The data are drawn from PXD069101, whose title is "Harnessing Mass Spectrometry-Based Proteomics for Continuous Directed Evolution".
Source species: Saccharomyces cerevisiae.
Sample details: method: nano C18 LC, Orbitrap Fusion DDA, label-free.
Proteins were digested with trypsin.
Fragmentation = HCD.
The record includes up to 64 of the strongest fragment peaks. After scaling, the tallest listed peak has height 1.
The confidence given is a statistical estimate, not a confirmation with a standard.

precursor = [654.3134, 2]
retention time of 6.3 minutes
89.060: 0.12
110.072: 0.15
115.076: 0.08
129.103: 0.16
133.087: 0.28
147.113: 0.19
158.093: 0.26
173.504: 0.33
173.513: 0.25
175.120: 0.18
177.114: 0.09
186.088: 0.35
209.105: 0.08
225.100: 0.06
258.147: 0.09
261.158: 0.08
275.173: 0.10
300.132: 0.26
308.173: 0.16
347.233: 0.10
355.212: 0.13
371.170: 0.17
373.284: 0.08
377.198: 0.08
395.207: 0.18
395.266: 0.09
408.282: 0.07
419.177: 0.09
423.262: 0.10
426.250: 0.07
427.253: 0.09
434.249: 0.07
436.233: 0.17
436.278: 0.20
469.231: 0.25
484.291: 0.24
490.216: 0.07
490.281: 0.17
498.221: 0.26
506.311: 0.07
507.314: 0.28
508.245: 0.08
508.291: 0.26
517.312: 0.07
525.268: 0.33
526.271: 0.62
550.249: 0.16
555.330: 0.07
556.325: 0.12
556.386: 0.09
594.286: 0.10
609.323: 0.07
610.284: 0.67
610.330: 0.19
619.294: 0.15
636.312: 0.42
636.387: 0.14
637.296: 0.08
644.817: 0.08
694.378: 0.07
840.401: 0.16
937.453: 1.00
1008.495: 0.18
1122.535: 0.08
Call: NANAPGEAGHQNK (firm)
PTMs: none | Calculated mass: 1306.6014 Da | Error: +8.3 ppm | Share of listed intensity explained: 34% | Backbone bonds with an ion: 7 of 12 | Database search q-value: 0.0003 | Protein: Reticulon-like protein 2 (RTN2, Q12443) | Position in protein: 18-30 | Protein's organism: Saccharomyces cerevisiae | Observed mass: 1306.612 Da | Residues whose order the peaks leave open: N1-A2, G6-G9, H10-Q11
Peaks accounted for:
y(9)+	937.453
y(4)+	526.271
b(2)+	186.088
b(3)+	300.132
a(2)+	158.093
y(9)++	469.231
y(1)+	147.113
y(10)+	1008.495
b(4)+	371.170
y(1)-H2O+	129.103
y(8)+	840.401
imm. H	110.072
y(11)+	1122.535
y(2)+	261.158